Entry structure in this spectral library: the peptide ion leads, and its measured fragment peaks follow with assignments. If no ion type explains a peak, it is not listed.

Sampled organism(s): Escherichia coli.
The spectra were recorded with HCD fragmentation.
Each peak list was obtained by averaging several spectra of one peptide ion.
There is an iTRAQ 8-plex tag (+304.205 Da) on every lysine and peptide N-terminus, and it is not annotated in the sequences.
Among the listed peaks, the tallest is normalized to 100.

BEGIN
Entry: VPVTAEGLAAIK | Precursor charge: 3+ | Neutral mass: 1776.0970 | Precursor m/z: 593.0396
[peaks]
{404.280, 100} "b1"
{451.319, 63} "y1"
{958.554, 34} "b7"
{564.402, 26} "y2"
{635.441, 24} "y3"
{305.211, 23} "cleaved tag"
{600.403, 15} "b3"
{102.056, 15} "immonium E"
{701.452, 12} "b4"
{706.477, 11} "y4"
{683.441, 9} "b4-H2O"
END
Reliability: 99%

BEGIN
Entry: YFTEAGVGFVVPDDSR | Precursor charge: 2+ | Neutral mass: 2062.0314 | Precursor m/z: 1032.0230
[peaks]
{262.152, 100} "y2"
{468.276, 38} "b1"
{377.180, 29} "y3"
{589.261, 27} "y5"
{175.120, 15} "y1"
{1595.779, 14} "y15"
{440.280, 13} "a1"
{305.210, 12} "cleaved tag"
{615.347, 11} "b2"
{991.490, 9} "y9"
{1147.589, 9} "y11"
{845.437, 9} "b4"
{1218.623, 8} "y12"
{973.490, 8} "b6"
{1448.710, 8} "y14"
{572.233, 7} "y5-NH3"
{688.322, 6} "y6"
{916.472, 5} "b5"
END
Reliability: 99%

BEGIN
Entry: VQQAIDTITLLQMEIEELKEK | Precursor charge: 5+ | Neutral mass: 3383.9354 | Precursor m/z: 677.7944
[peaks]
{259.095, 100} "internal EE"
{404.281, 93} "b1"
{101.072, 70} "immonium Q"
{731.439, 52} "b4"
{532.341, 49} "b2"
{660.401, 41} "b3"
{305.212, 38} "cleaved tag"
{215.141, 36} "internal TI"
{372.180, 32} "internal EIE"
{451.319, 31} "y1"
{187.145, 31} "internal TI-CO"
{692.422, 30} "y6++"
{879.007, 29} "y9++"
{748.964, 26} "y7++"
{580.364, 25} "y2"
{813.486, 21} "y8++"
{506.836, 20} "y3++"
{242.152, 17} "internal LQ"
{844.524, 16} "b5"
{934.526, 16} "y10-NH3++"
{197.130, 15} "internal TI-H2O"
{217.083, 15} "internal DT"
{563.378, 15} "y4++"
{104.054, 15} "immonium M"
{627.900, 14} "y5++"
{102.056, 14} "immonium E"
{943.037, 14} "y10++"
END
Reliability: 99%

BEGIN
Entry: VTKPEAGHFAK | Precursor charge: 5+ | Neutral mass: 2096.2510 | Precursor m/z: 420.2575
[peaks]
{110.072, 100} "immonium H"
{305.211, 75} "cleaved tag"
{522.355, 60} "y2"
{404.281, 57} "b1"
{451.316, 47} "y1"
{669.423, 35} "y3"
{580.823, 28} "y8++"
{492.222, 25} "internal PEAGH"
{469.317, 24} "b3++"
{487.317, 19} "b2-H2O"
{266.126, 16} "internal AGH"
{403.746, 16} "y4++"
{467.774, 14} "y6++"
{387.551, 12} "y8+++"
END
Reliability: 99%